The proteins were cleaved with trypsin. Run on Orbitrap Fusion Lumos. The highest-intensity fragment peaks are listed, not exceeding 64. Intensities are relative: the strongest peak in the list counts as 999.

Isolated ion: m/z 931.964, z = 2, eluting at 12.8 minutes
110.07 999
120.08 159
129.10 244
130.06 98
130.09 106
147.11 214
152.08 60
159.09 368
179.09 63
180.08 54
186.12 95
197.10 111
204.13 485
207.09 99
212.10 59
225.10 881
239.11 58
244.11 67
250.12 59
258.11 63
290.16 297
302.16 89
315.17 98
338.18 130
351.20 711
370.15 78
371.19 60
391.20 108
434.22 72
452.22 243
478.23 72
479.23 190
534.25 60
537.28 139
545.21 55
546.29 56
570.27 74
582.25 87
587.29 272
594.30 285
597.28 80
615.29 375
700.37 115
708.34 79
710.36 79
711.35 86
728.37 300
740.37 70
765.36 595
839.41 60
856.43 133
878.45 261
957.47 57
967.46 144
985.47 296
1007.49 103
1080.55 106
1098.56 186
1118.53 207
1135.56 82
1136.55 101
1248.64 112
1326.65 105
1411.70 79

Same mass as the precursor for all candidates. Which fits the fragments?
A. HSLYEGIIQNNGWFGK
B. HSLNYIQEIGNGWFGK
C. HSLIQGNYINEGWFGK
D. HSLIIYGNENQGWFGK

B (HSLNYIQEIGNGWFGK). The b and y ions that match come to 9 for A, 21 for B, 8 for C and 8 for D.

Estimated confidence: confident
Fragment ions:
mz,ion
110.07,H immonium
225.10,b2
351.20,y3
765.36,y7
204.13,y2
615.29,b5
159.09,W immonium
728.37,b6
985.47,b8
594.30,y5
587.29,a5
878.45,y8
129.10,y1-18
452.22,b4
147.11,y1
1118.53,y10-17
1098.56,b9
120.08,F immonium
967.46,b8-18
537.28,y4
856.43,b7
338.18,b3
700.37,a6
1248.64,y11
197.10,a2
391.20,internal LNY
1080.55,b9-18
130.09,y1-17
1326.65,b12
1007.49,y9
207.09,b2-18
315.17,internal SLN
186.12,y2-18
711.35,b6-17
1135.56,y10
597.28,b5-18
1411.70,y12
710.36,b6-18
708.34,y6
434.22,b4-18
244.11,internal GW
258.11,internal QE
371.19,internal IQE
839.41,b7-17